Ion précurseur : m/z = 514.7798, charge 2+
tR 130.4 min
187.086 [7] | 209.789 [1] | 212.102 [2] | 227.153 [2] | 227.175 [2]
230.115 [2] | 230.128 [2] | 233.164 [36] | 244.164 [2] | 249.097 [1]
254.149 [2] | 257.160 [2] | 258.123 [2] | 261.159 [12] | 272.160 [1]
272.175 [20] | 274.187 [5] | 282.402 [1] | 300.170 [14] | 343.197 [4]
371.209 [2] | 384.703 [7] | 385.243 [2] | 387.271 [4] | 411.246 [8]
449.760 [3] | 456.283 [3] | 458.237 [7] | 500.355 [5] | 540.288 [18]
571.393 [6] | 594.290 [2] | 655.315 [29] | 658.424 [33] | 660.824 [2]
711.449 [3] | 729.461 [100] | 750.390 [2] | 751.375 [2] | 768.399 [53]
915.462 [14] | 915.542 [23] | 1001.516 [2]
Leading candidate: LFLDEHVR (almost certain)
Modified residues: none
Calculated monoisotopic mass: 1027.5451 Da
Bond coverage: 6 of 7
Neutral mass: 1027.545 Da
Order not shown by the fragments: V7-R8
Ion assignments: 233.164 is a(2) | 257.160 is y(2)-NH3 | 261.159 is b(2) | 274.187 is y(2) | 384.703 is y(6)++ | 411.246 is y(3) | 458.237 is y(7)++ | 540.288 is y(4) | 655.315 is y(5) | 750.390 is y(6)-H2O | 751.375 is y(6)-NH3 | 768.399 is y(6) | 915.462 is y(7)

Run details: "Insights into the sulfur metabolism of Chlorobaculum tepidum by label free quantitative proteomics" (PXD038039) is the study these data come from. Species sampled: Chlorobaculum tepidum TLS. Sample details: material: whole cell lysate; time: 20 hours post incubation. The enzyme used for digestion was trypsin. The data were collected using HCD fragmentation.